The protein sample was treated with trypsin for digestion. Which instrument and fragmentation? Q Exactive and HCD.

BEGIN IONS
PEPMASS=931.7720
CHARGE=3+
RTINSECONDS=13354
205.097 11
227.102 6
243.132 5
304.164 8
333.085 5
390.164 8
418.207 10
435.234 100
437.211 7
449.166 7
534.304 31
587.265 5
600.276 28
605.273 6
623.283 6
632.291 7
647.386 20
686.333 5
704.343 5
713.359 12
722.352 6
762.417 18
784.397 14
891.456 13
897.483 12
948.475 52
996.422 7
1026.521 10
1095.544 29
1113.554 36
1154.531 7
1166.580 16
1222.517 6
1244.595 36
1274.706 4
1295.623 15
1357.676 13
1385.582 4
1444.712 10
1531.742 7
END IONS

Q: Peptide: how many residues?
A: Residues: 24.

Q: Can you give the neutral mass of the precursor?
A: 2792.294 Da = 3 × (m/z − 1.00728).

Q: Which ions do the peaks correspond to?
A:
* 435.23 = y3
* 948.48 = y8
* 534.30 = y4
* 1095.54 = y9
* 647.39 = y5
* 762.42 = y6
* 1166.58 = y10
* 1295.62 = y11
* 891.46 = y7
* 205.10 = b2
* 418.21 = y3-NH3
* 390.16 = PEY internal
* 304.16 = b3
* 996.42 = b9
* 449.17 = FGED internal
* 632.29 = PEYIE internal
* 722.35 = b7
* 605.27 = b6-H2O
* 623.28 = b6
* 1222.52 = b11
* 227.10 = PE internal
* 243.13 = IE internal
* 704.34 = b7-H2O
* 1385.58 = b12

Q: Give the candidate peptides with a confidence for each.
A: GFVSTMVNC(+57.02)PEYIEAFGEDIVPYR (near certain, 99%)

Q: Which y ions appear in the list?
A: y3, y4, y5, y6, y7, y8, y9, y10 and y11.

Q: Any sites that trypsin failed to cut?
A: None.